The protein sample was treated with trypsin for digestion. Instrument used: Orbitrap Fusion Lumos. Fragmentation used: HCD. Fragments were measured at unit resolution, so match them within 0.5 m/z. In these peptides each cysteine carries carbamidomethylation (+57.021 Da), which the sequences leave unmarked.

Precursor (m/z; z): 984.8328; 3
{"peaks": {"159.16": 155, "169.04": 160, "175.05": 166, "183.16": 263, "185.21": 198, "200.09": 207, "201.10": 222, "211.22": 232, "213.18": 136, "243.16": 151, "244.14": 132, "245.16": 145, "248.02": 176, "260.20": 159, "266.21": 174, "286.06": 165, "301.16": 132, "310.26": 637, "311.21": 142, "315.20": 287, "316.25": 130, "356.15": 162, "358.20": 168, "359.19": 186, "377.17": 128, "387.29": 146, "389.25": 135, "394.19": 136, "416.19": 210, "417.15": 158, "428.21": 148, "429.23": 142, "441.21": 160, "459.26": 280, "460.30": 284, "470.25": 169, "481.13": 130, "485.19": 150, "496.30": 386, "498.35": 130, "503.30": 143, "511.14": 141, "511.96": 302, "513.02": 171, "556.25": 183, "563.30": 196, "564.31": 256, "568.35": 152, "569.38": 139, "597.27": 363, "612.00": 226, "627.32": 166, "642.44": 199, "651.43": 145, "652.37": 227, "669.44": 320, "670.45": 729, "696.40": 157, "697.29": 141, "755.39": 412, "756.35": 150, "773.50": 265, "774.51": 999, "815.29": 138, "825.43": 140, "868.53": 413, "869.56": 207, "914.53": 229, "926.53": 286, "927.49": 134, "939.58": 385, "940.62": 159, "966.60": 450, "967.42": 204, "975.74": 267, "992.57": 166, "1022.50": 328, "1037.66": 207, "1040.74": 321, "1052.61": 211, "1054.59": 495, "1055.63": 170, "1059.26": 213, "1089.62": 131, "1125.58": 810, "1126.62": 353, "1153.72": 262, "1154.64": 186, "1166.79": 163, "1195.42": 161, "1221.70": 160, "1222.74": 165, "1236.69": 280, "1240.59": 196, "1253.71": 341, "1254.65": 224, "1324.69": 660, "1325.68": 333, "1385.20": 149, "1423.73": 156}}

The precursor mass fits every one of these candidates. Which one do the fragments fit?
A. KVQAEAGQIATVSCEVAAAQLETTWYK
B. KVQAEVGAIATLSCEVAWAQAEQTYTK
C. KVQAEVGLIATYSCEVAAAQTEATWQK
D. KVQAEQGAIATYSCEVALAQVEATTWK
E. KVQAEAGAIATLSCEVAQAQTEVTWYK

E. For the b and y ions, the match counts are 11 for A, 7 for B, 6 for C, 4 for D and 24 for E.

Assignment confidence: 0.99
Interpreted peaks: 1125.58 = y9; 1324.69 = y11; 310.26 = y2; 1054.59 = y8; 868.53 = b9; 755.39 = b8; 496.30 = y3; 939.58 = b10; 597.27 = y4; 1126.62 = y9 13C; 1253.71 = y10; 1325.68 = y11 13C; 1040.74 = b11; 926.53 = y7; 1236.69 = y10-NH3; 1153.72 = b12; 211.22 = b2-NH3; 914.53 = b18^2; 612.00 = b13-H2O^2; 1254.65 = y10 13C; 869.56 = b9 13C; 563.30 = y9^2; 1154.64 = b12 13C; 1055.63 = y8 13C; 627.32 = b6 or y10^2; 1222.74 = b13-H2O; 940.62 = b10 13C; 696.40 = y5; 1423.73 = y12; 159.16 = immonium W; 756.35 = b8 13C; 825.43 = y6; 815.29 = b16^2; 927.49 = y7 13C